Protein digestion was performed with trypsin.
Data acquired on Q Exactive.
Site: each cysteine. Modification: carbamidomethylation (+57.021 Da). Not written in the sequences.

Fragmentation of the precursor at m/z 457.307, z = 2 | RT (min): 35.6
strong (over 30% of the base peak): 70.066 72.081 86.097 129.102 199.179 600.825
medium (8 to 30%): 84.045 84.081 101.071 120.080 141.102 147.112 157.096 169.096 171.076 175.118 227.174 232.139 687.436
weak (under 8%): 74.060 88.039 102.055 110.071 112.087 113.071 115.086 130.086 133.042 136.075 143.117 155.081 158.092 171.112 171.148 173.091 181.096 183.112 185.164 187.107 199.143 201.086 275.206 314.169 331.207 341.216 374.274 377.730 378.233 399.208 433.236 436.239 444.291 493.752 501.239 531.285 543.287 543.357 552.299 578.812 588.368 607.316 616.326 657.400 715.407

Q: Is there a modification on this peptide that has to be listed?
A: No, none.

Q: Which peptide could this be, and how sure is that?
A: {"LIVVDVKK": "high"}

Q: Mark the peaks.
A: 86.097 = imm L/I, 129.102 = y1-H2O, 72.081 = imm V, 199.179 = a2, 84.081 = imm K-NH3, 687.436 = y6, 147.112 = y1, 227.174 = b2, 130.086 = y1-NH3, 314.169 = internal-VVD, 275.206 = y2, 588.368 = y5, 88.039 = imm D, 374.274 = y3

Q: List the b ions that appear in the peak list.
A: b2.